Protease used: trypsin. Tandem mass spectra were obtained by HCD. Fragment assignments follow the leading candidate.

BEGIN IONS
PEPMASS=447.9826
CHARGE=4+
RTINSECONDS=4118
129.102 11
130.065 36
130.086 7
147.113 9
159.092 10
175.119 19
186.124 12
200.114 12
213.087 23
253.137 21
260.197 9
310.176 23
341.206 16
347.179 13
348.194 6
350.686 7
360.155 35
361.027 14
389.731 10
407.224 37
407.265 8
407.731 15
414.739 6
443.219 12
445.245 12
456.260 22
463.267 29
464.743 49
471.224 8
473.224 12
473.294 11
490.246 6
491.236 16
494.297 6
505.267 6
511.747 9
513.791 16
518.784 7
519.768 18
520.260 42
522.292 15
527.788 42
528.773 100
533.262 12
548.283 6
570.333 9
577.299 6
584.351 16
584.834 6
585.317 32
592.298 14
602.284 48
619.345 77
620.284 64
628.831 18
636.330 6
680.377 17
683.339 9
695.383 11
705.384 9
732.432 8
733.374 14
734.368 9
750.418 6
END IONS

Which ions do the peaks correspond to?
175.119,y(1) +R
443.219,y(3) +HM
350.686,y(5)++ +TR
407.224,y(6)++ +L
464.743,y(7)++ +D
528.773,y(8)++ +Q
585.317,y(9)++ +L
628.831,y(10)++ +S
200.114,b(1) +[+43.0058]-R
347.179,b(2) +F
533.262,b(3) +W
733.374,b(5) +SL
683.339,y(5)-NH3
519.768,y(8)-H2O++
520.260,y(8)-NH3++
602.284,b(4)-H2O
505.267,a(3)
705.384,a(5)
159.092,W immonium

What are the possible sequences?
[+43.0058]-RFWSLQDLTRHMR - 0.99